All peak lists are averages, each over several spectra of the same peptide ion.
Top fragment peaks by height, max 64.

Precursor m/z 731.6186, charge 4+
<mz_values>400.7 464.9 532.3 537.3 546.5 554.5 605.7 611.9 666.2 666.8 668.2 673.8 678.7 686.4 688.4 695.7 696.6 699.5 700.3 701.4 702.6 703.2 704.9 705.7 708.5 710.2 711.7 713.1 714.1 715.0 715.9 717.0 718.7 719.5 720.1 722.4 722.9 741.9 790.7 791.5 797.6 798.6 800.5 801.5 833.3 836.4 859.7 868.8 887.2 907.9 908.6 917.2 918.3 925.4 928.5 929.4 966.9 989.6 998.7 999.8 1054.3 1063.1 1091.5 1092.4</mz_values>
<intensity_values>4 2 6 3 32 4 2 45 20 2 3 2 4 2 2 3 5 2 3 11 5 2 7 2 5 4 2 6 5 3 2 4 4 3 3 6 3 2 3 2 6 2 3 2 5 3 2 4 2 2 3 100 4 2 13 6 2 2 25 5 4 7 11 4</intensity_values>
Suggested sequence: HVFGIFVQYPAADGSIFDYGHLAATAR (prob. 99%)
Mods: none
Molecular formula: C137H195N35O37
Calculated mass: 2922.4453 Da
Explained intensity: 62%
From protein: Putative glycine dehydrogenase (decarboxylating), mitochondrial (gcv2, Q09785)
Protein positions: 274-300
Organism: Schizosaccharomyces pombe
Order not fixed by the main ion series: H1-F6, P10-R27
Fragment assignments:
y18++: 917.2
y18+++: 611.9
y19++: 998.7
b6: 701.4
b7: 800.5
b8: 928.5
b9: 1091.5
b9++: 546.5
y19+++ or b12++: 666.2
b6 isotope: 702.6
b7 isotope: 801.5
b8 isotope: 929.4
b9 isotope: 1092.4

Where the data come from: The sample under study is from Schizosaccharomyces pombe. MS/MS fragmentation: CID. Expect fragment mass errors of up to 0.5 m/z.